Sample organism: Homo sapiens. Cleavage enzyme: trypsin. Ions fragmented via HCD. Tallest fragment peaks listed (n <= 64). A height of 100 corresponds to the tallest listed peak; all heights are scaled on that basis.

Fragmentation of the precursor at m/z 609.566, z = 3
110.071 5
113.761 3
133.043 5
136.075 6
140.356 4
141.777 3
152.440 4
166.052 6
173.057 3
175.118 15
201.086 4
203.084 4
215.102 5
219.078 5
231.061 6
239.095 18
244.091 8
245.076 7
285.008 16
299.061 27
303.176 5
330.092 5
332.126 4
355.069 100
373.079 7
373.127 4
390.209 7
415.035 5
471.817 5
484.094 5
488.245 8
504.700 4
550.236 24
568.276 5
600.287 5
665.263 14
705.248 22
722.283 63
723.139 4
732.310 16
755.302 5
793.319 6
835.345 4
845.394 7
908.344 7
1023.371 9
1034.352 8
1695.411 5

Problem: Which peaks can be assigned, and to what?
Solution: 133.043 C(cam) immonium; 175.118 y1; 203.084 b2; 244.091 int EGG; 303.176 y3; 332.126 b3; 390.209 y4; 550.236 y5; 665.263 y6; 705.248 b8; 722.283 y7; 793.319 y8; 908.344 y9; 1023.371 y10

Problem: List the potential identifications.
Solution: MAEGGSGDVDDAGDC[Carbamidomethyl]SGAR (prob. 99%)

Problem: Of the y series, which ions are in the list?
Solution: y1, y3, y4, y5, y6, y7, y8, y9 and y10.

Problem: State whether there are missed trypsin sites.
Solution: Count: 0.

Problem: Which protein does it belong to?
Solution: Armadillo repeat-containing X-linked protein 3 (ARMCX3, Q9UH62), residues 38 to 56.